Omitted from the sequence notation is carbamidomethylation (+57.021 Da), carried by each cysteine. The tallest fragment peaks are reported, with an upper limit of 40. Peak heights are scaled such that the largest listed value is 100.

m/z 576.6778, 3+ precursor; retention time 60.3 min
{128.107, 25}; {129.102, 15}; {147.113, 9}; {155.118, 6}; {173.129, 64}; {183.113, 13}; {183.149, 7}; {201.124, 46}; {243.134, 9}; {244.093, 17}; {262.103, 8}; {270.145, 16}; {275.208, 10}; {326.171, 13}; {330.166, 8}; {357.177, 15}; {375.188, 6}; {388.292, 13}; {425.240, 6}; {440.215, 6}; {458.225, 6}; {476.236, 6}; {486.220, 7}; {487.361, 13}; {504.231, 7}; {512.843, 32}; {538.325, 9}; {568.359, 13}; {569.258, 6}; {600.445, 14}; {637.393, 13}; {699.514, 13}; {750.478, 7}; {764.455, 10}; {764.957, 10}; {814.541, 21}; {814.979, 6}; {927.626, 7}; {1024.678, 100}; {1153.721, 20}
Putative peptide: VTSSSLEPLDVLVLKK
Certainty: 0.99
Modified residues: none
Chemical formula: C78H138N18O25
Calculated mass: 1727.0081 Da
Matched intensity: 87%
Backbone bonds with an ion: 13 of 15
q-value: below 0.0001
Species: Sulfurospirillum multivorans
Labelled peaks:
147.113	y1
275.208	y2
388.292	y3
487.361	y4
600.445	y5
699.514	y6
814.541	y7
927.626	y8
1024.678	y9
512.843	y9(2+)
1153.721	y10
764.455	y14(2+)
814.979	y15(2+)
201.124	b2
375.188	b4
129.102	y1-18
568.359	y10-18(2+)
183.113	b2-18
270.145	b3-18
357.177	b4-18
173.129	a2
243.134	internal LE
244.093	internal SSS-18
262.103	internal SSS
326.171	internal PLD
330.166	internal SLE
425.240	internal PLDV
538.325	internal PLDVL
637.393	internal PLDVLV
764.957	y14(2+) M+1

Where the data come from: The study's record names Sulfurospirillum multivorans and Sulfurospirillum cavolei NBRC 109482. Sample conditions: material: cells; extract: crude extract, short SDS gel cleanup. Enzyme used for proteolysis: trypsin. The instrument in this experiment was Orbitrap Fusion; ions were fragmented by HCD.